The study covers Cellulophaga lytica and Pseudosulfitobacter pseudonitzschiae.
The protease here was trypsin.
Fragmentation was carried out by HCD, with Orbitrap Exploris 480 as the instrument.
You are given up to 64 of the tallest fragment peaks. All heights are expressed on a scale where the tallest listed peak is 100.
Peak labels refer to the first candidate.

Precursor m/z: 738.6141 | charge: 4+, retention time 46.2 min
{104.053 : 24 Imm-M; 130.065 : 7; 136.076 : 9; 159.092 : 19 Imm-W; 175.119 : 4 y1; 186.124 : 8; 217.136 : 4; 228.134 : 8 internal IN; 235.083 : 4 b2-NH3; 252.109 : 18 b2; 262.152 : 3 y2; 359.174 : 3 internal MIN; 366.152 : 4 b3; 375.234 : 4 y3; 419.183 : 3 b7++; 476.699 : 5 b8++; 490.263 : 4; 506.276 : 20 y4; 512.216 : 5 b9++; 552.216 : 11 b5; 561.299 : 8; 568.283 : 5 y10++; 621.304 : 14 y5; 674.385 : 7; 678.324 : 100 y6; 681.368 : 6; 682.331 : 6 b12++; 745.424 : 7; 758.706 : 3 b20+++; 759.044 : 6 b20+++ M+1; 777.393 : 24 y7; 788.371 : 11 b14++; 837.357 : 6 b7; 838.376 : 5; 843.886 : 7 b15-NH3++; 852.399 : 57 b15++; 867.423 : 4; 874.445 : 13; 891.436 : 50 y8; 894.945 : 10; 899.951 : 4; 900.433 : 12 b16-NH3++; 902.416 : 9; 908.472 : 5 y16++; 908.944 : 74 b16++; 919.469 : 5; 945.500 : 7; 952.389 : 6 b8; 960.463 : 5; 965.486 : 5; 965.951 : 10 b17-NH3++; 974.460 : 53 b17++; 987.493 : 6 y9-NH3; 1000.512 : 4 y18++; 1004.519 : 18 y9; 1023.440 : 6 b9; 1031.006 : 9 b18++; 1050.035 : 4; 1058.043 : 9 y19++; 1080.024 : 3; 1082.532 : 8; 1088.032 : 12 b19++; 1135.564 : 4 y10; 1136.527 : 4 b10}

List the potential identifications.
NHNGEWVDAIARPDQLMINVGDMLSR (confidence 0.99)

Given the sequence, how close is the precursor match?
The calculated m/z is 738.6117, so the error is +3.2 ppm.

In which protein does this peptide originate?
2OG-Fe(II) oxygenase (Celly_2923, F0RC76, Cellulophaga lytica), residues 215 to 240.